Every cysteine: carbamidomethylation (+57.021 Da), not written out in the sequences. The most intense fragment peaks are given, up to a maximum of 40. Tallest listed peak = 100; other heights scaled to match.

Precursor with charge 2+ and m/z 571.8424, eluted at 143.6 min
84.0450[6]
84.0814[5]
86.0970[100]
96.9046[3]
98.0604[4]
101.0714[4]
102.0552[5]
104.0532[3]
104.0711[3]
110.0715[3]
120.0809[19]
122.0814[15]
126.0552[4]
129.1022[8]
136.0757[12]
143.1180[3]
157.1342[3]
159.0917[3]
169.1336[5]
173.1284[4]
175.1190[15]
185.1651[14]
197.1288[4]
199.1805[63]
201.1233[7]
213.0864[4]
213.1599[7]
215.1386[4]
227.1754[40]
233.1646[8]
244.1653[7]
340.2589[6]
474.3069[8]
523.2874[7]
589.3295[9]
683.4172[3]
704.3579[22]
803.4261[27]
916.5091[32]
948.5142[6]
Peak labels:
y1	175.1190
y4	474.3069
y5	589.3295
y6	704.3579
y7	803.4261
y8	916.5091
b2	227.1754
b3	340.2589
a2	199.1805
SI-28 internal	173.1284
IV-28 internal	185.1651
SI internal	201.1233
IV internal	213.1599
imm(L/I)	86.0970
Assignment: ILIVDDSIVR
Confidence in the match: uncertain
Runners-up: LIIVDDSIVR (uncertain)

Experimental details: Sample species: Phormidium sp. OSCR. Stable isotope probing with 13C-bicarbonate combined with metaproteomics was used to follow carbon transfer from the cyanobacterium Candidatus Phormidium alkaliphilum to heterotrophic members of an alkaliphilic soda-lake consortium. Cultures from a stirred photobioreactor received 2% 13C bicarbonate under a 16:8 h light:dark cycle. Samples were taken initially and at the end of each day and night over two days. The sample: material: cell pellet; treatment: 13C-bicarbonate (2% 13C); setting: stirred photobioreactor, 16:8 h light:dark. Cleaved with trypsin. Mass spectrometer: Q Exactive. Fragmentation method: HCD.